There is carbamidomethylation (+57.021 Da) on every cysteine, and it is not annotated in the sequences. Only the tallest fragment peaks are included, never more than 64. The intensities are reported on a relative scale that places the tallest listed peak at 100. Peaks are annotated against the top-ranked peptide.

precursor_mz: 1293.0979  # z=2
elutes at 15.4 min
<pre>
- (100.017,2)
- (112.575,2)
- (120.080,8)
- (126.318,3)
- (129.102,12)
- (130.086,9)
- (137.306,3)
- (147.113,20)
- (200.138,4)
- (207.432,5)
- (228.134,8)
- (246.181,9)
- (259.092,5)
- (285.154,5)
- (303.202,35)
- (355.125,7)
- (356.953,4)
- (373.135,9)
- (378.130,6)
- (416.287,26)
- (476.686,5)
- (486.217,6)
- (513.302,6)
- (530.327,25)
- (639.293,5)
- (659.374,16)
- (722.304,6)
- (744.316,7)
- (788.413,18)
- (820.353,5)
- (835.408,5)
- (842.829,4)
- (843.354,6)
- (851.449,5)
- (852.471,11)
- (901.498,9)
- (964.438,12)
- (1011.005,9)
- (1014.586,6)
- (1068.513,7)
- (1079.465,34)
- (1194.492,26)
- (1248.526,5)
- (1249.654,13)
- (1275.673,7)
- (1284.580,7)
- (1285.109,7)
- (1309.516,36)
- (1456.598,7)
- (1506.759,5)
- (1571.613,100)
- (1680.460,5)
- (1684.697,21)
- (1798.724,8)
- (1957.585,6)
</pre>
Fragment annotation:
ion	m/z
y(1) +K	147.11
y(2) +V	246.18
y(3) +G	303.20
y(4) +L	416.29
y(5) +N	530.33
y(6) +E	659.37
y(7) +E	788.41
y(8) +I	901.50
y(9) +L	1014.59
b(6)	722.30
b(8) +LE	964.44
b(9) +D	1079.47
b(10) +D	1194.49
b(11) +D	1309.52
b(12) +F	1456.60
b(13) +D	1571.61
b(14) +L	1684.70
y(1)-H2O	129.10
y(1)-NH3	130.09
y(5)-NH3	513.30
precursor-NH3++	1284.58
NL-CO internal	200.14
NL internal	228.13
EE internal	259.09
NLG internal	285.15
EEN-H2O internal	355.13
EEN internal	373.14
FDD internal	378.13
IEEN internal	486.22
immonium F	120.08
Putative IDs:
- TSFDDRLEDDDFDLIEENLGVK (prob. 99%)
PTMs: none
Chemical formula: C111H169N27O44
Cleavages seen: 15 of 21
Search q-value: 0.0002
Precursor neutral mass: 2584.181 Da
Stretches of unproven order: T1-R6, L7-E8

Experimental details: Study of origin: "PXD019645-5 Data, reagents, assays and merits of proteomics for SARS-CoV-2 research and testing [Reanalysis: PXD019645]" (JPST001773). enzyme=trypsin. Mass spectrometer: Orbitrap Fusion Lumos.